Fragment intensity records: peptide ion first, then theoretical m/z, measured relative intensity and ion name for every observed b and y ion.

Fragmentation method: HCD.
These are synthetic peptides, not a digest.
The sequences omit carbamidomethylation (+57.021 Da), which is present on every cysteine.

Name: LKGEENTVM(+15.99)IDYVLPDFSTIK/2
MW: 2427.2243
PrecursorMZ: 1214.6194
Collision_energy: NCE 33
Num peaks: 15
147.113 6 y1+
242.186 6 b2+
260.197 7 y2+
361.245 6 y3+
448.277 9 y4+
557.293 8 b5+
595.345 37 y5+
807.425 100 y7+
871.452 18 b8+
920.509 39 y8+
1018.487 6 b9+
1019.577 7 y9+
1182.641 31 y10+
1297.667 15 y11+
1557.787 8 y13+

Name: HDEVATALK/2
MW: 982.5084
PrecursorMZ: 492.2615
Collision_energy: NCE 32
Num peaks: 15
147.113 100 y1+
253.093 73 b2+
260.197 48 y2+
331.234 13 y3+
382.136 22 b3+
432.282 12 y4+
481.204 23 b4+
503.319 15 y5+
552.241 18 b5+
602.387 10 y6+
653.289 25 b6+
724.326 82 b7+
731.430 43 y7+
837.410 27 b8+
846.457 91 y8+

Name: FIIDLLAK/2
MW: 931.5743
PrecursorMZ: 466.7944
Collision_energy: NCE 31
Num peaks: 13
147.113 3 y1+
218.150 14 y2+
261.160 18 b2+
331.234 8 y3+
336.718 1 y6++
374.244 1 b3+
393.260 1 y7++
444.318 14 y4+
489.271 1 b4+
559.345 18 y5+
602.355 1 b5+
672.429 100 y6+
785.513 13 y7+

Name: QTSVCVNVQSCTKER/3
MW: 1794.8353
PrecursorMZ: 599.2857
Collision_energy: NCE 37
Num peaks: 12
175.119 54 y1+
230.114 6 b2+
454.716 7 y7++
504.251 6 y8++
533.304 7 y4+
561.272 23 y9++
690.822 26 y11++
693.335 29 y5+
780.367 95 y6+
908.425 100 y7+
1007.494 35 y8+
1121.537 43 y9+